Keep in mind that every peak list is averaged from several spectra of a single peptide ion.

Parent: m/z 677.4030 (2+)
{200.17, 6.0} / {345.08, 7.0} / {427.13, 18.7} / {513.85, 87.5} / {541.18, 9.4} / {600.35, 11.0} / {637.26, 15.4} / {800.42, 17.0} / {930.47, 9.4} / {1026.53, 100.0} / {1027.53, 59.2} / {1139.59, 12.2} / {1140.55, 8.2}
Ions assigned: y9++ 513.85 | y5 600.35 | y7 800.42 | y9 1026.53 | y9 iso1 1027.53 | y10 1139.59 | y10 iso1 1140.55
Proposed sequence: TLLPEEALNILK
Certainty: probable, 90%
Molecular formula: C62H108N14O19 | Explained intensity: 82% | Backbone bonds with an ion: 4 of 11 | Order not fixed by the main ion series: T1-L2, P4-E5, E6-A7, L8-K12

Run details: Organism of origin: Zea mays. Fragmented by HCD. Fragments were measured at unit resolution, so match them within 0.5 m/z.